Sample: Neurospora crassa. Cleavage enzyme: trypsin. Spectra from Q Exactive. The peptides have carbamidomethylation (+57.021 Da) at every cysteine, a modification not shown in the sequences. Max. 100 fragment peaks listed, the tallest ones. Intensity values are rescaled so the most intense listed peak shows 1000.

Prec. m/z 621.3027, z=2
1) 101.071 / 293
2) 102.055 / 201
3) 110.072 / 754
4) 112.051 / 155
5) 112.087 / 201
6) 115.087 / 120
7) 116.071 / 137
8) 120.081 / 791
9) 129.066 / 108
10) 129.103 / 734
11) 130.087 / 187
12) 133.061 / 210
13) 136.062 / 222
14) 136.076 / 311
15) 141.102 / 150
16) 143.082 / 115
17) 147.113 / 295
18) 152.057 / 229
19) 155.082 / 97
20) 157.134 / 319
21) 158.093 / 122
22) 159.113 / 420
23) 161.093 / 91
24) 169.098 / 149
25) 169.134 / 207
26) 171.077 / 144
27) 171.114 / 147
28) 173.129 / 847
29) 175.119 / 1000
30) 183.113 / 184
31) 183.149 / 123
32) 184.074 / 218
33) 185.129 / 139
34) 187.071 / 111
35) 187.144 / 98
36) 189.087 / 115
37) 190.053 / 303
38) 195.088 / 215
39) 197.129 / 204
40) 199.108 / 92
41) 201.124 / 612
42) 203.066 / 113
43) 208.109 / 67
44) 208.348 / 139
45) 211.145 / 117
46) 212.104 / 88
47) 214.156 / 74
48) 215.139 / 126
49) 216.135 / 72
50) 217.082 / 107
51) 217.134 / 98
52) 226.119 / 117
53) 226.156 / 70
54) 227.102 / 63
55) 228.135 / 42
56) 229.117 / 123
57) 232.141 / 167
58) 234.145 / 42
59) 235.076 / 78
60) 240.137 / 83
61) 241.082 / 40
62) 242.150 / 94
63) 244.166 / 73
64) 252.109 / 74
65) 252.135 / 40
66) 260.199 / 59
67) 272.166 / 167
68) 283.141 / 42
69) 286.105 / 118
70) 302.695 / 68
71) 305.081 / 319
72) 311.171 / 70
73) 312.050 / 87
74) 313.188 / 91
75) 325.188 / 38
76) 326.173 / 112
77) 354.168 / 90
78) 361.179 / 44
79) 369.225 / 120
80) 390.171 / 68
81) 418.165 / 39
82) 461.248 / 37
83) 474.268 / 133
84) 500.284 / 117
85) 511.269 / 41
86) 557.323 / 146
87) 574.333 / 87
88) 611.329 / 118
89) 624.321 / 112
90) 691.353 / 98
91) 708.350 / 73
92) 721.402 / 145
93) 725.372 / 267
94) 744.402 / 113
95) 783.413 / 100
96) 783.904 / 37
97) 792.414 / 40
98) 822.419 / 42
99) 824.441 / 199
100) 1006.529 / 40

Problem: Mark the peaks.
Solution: 175.119 (y(1) +R), 232.141 (y(2) +G), 361.179 (y(3) +E), 474.268 (y(4) +L), 611.329 (y(5) +H), 725.372 (y(6) +N), 824.441 (y(7) +V), 190.053 (b(1) +(+42.01)-M(+15.99)), 305.081 (b(2) +D), 418.165 (b(3) +L), 158.093 (y(1)-NH3), 708.350 (y(6)-NH3), 241.082 (b(2)-CH4SO), 354.168 (b(3)-CH4SO), 390.171 (a(3)), 102.055 (Imm-E), 110.072 (Imm-H), 112.087 (Imm-R-NH3)

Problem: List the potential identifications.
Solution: (+42.01)-M(+15.99)DLVNHLEGR
Certainty: 0.99